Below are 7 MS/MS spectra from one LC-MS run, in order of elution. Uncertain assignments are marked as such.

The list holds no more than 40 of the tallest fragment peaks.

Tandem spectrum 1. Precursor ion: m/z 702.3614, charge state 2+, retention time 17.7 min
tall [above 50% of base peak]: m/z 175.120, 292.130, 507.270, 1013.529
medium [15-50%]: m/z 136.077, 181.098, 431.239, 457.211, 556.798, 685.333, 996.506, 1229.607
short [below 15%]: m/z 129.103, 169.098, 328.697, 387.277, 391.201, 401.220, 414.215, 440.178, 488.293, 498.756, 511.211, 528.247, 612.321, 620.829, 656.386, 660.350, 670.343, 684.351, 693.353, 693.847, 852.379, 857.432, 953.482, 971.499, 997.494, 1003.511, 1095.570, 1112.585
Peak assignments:
- 175.120: y1 +R
- 401.220: y3 +PE
- 656.386: y5 +VR
- 328.697: y5^2
- 1013.529: y8 +PME
- 507.270: y8^2
- 1112.585: y9 +V
- 556.798: y9^2
- 620.829: y10^2 +Q
- 292.130: b2 +YQ
- 391.201: b3 +V
- 1003.511: b8
- 1229.607: b10 +PE
- 996.506: y8-NH3
- 498.756: y8-NH3^2
- 1095.570: y9-NH3
- 612.321: y10-NH3^2
- 693.353: p-H2O^2
- 693.847: p-NH3^2
- 457.211: internal VPME
- 136.077: imm Y
What it could be:
- YQVPMEVRPER (99%)
Precursor error: +3.9 ppm | Backbone bonds with an ion: 6 of 10 | Stretches of unproven order: P4-E6, V7-R8, P9-E10

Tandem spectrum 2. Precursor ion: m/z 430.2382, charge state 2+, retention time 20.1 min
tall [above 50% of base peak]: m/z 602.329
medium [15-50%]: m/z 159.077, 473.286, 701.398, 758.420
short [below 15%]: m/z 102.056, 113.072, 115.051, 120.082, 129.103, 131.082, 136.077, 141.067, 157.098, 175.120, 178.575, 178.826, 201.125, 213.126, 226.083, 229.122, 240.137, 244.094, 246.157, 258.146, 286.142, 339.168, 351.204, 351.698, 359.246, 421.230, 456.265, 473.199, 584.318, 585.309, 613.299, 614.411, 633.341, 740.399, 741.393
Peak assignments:
- 175.120: y1 +R
- 246.157: y2 +A
- 359.246: y3 +L
- 473.286: y4 +N
- 602.329: y5 +E
- 701.398: y6 +V
- 351.204: y6^2
- 758.420: y7 +G
- 159.077: b2 +TG
- 258.146: b3 +V
- 584.318: y5-H2O
- 741.393: y7-NH3
- 141.067: b2-H2O
- 240.137: b3-H2O
- 131.082: a2
- 421.230: p-H2O^2
- 129.103: internal GV-CO
- 157.098: internal GV
- 201.125: internal VE-CO
- 226.083: internal EN-H2O
- 229.122: internal VE
- 244.094: internal EN
- 286.142: internal GVE
- 102.056: imm E
What it could be:
- TGVENLAR (99%)
Precursor error: +6.9 ppm | Backbone bonds with an ion: 7 of 7 | Stretches of unproven order: none

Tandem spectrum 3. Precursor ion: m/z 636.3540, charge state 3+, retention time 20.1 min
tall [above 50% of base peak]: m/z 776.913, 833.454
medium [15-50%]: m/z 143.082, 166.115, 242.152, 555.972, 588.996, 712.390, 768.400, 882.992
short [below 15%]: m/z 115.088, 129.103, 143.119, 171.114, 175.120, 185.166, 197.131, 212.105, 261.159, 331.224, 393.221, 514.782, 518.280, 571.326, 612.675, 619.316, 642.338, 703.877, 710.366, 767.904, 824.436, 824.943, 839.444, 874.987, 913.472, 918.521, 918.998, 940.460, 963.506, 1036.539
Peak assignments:
- 175.120: y1 +R
- 331.224: y2 +R
- 166.115: y2^2
- 393.221: y6^2
- 514.782: y9^2 +TAA
- 571.326: y10^2 +I
- 712.390: y13^2 +N[Ammonia-loss]GK
- 776.913: y14^2 +E
- 833.454: y15^2 +I
- 555.972: y15^3
- 882.992: y16^2 +V
- 588.996: y16^3
- 612.675: y17^3 +A
- 143.082: b2 +AA
- 242.152: b3 +V
- 768.400: y6-NH3
- 839.444: y7-NH3
- 703.877: y13-NH3^2
- 767.904: y14-H2O^2
- 824.943: y15-NH3^2
- 115.088: a2
- 143.119: internal AV-CO
- 171.114: internal AV
What it could be:
- AAVIEN[Ammonia-loss]GKITAAPELDRR (70%)

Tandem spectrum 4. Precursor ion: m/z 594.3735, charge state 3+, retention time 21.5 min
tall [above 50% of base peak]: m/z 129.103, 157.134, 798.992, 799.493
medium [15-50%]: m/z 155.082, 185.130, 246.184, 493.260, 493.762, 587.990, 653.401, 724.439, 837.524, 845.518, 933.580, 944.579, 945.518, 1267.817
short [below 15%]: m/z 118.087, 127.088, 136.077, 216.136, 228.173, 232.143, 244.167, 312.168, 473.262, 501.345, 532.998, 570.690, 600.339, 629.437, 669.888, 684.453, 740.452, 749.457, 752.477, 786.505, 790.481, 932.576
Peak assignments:
- 246.184: y2 +VK
- 501.345: y4 +RV
- 629.437: y5 +K
- 845.518: y7 +TD
- 944.579: y8 +V
- 1267.817: y11 +PLI
- 798.992: y15^2
- 532.998: y15^3
- 570.690: y16^3 +L
- 185.130: b2 +AL
- 724.439: b8
- 837.524: b9 +I
- 129.103: y1-H2O
- 228.173: y2-H2O
- 790.481: y15-NH3^2
- 157.134: a2
- 799.493: y15^2+i
What it could be:
- ALGGSKPLIVTDKRVVK (75%)

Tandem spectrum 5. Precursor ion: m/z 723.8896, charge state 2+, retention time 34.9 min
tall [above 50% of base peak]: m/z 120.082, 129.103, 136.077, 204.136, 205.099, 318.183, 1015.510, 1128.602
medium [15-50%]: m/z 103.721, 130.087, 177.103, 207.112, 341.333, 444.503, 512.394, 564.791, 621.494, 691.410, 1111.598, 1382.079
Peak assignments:
- 204.136: y2 +GK
- 1015.510: y8
- 1128.602: y9 +I
- 205.099: b2 +GF
- 318.183: b3 +L
- 1111.598: b9
- 129.103: y1-H2O
- 130.087: y1-NH3
- 177.103: a2
- 120.082: imm F
- 136.077: imm Y
What it could be:
- GFLIFDRVYMGK via the M+1 peak (90%)
Backbone bonds with an ion: 5 of 11 | Stretches of unproven order: G1-F2, F5-Y9, G11-K12

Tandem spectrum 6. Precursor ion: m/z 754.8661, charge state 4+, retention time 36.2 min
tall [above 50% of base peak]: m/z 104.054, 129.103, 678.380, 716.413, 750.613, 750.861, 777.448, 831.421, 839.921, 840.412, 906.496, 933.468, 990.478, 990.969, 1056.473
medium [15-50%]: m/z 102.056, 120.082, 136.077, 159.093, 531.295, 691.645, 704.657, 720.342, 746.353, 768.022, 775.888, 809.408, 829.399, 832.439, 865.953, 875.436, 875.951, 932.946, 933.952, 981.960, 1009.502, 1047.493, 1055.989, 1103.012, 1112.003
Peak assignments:
- 531.295: y5
- 716.413: y7 +GK
- 775.888: y15^2
- 839.921: y17^2 +GA
- 875.436: y18^2 +A
- 932.946: y19^2 +D
- 990.478: y20^2 +D
- 1055.989: y21^2 +M
- 678.380: b6
- 777.448: b7 +V
- 906.496: b8 +E
- 840.412: b17^2
- 829.399: b24^3
- 831.421: y17-NH3^2
- 981.960: y20-NH3^2
- 1047.493: y21-NH3^2
- 1112.003: y22-NH3^2
- 1009.502: b20-NH3^2
- 750.613: p-NH3^4
- 102.056: imm E
- 104.054: imm M
- 120.082: imm F
- 750.861: p-NH3^4+i
What it could be:
- LRGFGFVEMDDAGAAAAIQNLDGKELGGR with a calcium ion in place of two protons (+37.947 Da); the site is not settled (40%)

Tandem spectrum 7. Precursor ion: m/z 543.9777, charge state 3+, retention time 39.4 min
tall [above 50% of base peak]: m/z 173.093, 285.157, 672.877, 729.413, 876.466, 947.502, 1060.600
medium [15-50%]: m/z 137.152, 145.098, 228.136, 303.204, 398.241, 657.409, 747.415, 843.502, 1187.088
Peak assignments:
- 303.204: y3 +VGK
- 747.415: y7
- 876.466: y8 +E
- 947.502: y9 +A
- 672.877: y13^2
- 729.413: y14^2 +I
- 173.093: b2 +AT
- 145.098: a2
- 228.136: internal NI
- 285.157: internal IGN
- 398.241: internal IGNI
What it could be:
- ATIGNIIAEAMNKVGK (90%)
Precursor error: +11.8 ppm | Backbone bonds with an ion: 6 of 15 | Stretches of unproven order: A1-T2, G4-I7, A10-K13, V14-K16

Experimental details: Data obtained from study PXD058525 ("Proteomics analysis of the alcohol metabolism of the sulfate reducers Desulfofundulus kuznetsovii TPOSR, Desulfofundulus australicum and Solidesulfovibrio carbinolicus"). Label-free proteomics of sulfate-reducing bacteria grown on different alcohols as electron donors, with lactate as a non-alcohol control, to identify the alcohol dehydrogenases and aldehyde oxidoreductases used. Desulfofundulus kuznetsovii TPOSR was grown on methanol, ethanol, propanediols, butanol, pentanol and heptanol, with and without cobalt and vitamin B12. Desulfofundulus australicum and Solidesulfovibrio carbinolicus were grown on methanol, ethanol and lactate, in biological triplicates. Conditions of this sample: material: cells; genotype: wild type; treatment: electron donor: ethanol; dose: 20 mM; medium: sulfate basal medium with cobalt and vitamin B12; time: mid-exponential phase. Enzyme: trypsin. The instrument in this experiment was Orbitrap Exploris 480; ions were fragmented by HCD.